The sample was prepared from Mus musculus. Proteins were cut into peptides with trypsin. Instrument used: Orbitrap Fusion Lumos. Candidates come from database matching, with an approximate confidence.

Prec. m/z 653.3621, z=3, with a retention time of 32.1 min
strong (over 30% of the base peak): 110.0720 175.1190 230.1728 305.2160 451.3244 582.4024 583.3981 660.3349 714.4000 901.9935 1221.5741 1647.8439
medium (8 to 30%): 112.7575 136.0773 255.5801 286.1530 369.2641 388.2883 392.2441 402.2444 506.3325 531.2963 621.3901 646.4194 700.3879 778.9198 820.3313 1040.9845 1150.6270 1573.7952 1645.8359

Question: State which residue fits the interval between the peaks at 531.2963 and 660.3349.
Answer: A gap of 129.0386 fits glutamate (E), residue mass 129.0426.

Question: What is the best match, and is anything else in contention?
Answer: [TMTpro]-K[TMTpro]PAFMDEEVQR
ID confidence: almost certain

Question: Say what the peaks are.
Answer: 175.1190 y1 | 286.1530 y2-NH3 | 305.2160 intact tag | 369.2641 b1 2+ | 402.2444 y3 | 531.2963 y4 | 660.3349 y5 | 714.4000 b7 2+ | 778.9198 b8 2+ | 1221.5741 y10

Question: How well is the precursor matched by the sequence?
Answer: The theoretical m/z is 653.3602, which gives an error of +2.9 ppm.